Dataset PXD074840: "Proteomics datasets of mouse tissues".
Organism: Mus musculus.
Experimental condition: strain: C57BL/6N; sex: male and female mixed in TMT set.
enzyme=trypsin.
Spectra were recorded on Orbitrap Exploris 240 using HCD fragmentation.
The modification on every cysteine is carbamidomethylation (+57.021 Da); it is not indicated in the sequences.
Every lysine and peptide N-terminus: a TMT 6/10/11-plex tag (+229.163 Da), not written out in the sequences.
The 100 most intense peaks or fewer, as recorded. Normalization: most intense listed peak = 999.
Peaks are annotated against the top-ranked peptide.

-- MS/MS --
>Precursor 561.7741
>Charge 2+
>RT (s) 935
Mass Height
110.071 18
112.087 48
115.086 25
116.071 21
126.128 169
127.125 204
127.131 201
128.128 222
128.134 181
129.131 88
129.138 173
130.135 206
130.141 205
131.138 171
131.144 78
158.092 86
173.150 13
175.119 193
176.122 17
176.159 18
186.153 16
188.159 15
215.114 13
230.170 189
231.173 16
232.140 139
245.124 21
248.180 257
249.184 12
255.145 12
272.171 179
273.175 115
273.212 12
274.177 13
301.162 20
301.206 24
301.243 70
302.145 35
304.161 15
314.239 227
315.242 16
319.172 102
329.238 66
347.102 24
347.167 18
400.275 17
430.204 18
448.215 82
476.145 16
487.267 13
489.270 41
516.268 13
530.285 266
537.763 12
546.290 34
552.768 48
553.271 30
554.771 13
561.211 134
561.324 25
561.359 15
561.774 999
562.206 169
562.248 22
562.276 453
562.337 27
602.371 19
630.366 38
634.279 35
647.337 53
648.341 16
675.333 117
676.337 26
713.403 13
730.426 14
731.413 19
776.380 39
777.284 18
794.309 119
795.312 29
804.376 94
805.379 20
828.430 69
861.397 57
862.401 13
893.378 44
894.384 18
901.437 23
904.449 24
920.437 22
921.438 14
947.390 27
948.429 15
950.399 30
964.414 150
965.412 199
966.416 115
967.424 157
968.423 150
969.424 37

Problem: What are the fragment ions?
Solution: imm. R-NH3 = 112.09; tag reporter = 126.13; tag reporter = 127.13; tag reporter = 127.13; tag reporter = 128.13; tag reporter = 128.13; tag reporter = 129.13; tag reporter = 129.14; tag reporter = 130.14; tag reporter = 130.14; tag reporter = 131.14; tag reporter = 131.14; y1-NH3 = 158.09; y1 = 175.12; y1 13C = 176.12; intact tag = 230.17; intact tag 13C = 231.17; y2-NH3 = 245.12; y3-H2O = 301.16; a1 = 301.24; y3-NH3 = 302.15; y3 = 319.17; b1 = 329.24; internal CGE = 347.10; y4-H2O = 430.20; y4 = 448.22; internal CGEE = 476.15; b2 = 489.27; b3 = 546.29; prec-H2O++ = 552.77; prec-H2O++ 13C = 553.27; prec++ = 561.77; prec++ 13C = 562.28; y6 = 634.28; a4 = 647.34; a4 13C = 648.34; b4 = 675.33; b4 13C = 676.34; a5 = 776.38; y7-NH3 = 777.28; y7 = 794.31; y7 13C = 795.31; b5 = 804.38; b5 13C = 805.38; b6 = 861.40; b6 13C = 862.40; a7 = 920.44; a7 13C = 921.44; b7 = 948.43

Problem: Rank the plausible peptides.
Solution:
#1 VCGEEGSR (confidence 0.99)

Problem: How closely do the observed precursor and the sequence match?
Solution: Using the theoretical m/z of 561.7742, one obtains an error of -0.1 ppm.